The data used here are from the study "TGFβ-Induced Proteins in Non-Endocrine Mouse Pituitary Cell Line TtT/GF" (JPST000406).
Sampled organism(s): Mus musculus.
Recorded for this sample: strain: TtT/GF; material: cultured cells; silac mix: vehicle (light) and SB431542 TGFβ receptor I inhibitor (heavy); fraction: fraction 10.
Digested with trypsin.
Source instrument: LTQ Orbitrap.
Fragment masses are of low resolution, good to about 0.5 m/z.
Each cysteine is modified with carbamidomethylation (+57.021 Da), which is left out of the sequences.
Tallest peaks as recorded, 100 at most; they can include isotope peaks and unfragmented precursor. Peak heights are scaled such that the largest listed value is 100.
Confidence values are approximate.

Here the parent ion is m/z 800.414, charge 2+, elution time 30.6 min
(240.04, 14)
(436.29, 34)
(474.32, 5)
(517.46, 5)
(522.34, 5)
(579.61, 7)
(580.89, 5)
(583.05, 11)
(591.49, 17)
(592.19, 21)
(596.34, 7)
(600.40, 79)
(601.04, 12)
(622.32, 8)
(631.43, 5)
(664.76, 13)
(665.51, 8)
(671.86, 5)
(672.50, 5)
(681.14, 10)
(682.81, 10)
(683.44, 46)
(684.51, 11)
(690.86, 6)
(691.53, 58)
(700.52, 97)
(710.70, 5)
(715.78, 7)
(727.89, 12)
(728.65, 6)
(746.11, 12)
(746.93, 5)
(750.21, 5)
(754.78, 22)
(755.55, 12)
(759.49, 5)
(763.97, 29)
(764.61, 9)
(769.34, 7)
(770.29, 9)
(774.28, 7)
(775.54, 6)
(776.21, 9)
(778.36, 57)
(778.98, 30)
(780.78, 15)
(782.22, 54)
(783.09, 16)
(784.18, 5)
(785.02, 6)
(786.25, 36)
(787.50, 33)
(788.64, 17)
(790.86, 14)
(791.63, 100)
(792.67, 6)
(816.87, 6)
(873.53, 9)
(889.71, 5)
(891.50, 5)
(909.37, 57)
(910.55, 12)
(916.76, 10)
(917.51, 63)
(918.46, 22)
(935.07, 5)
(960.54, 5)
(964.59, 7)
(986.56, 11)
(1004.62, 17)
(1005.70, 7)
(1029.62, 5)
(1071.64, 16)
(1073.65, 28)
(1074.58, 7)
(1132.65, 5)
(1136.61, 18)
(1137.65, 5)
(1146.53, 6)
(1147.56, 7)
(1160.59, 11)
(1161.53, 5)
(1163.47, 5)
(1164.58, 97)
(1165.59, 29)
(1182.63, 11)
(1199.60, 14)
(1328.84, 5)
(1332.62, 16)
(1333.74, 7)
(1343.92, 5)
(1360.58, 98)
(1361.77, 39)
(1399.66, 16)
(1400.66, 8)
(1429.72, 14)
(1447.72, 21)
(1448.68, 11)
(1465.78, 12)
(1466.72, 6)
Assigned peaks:
y2 240.04
y4 436.29
y5 596.34
y6 683.44
y8 909.37
y9 1071.64
y10 1199.60
y10++ 600.40
y11 1328.84
y12 1399.66
y12++ 700.52
b6 691.53
b8 917.51
b9 1004.62
b10 1164.58
b10++ 583.05
b12 1360.58
b12++ 681.14
b13 1447.72
y8-H2O 891.50
y10-NH3 1182.63
y10-H2O++ 591.49
b9-H2O 986.56
b10-H2O 1146.53
b10-NH3 1147.56
b13-H2O 1429.72
a10 1136.61
p-H2O++ 791.63
y6 M+1 684.51
y8 M+1 910.55
b8 M+1 918.46
b9 M+1 1005.70
b10 M+1 1165.59
b12 M+1 1361.77
y12 M+1 1400.66
b13 M+1 1448.68
Candidate peptides:
* TVAEQR[Label:13C(6)]PESCPVSK[Label:13C(6)] [almost certain]
Modifications: a heavy SILAC label on R6 and a heavy SILAC label on K14
Bond coverage: 10 of 13
Protein: CCAAT/enhancer-binding protein zeta (Cebpz, P53569)
Organism: Mus musculus
Neutral mass: 1598.813 Da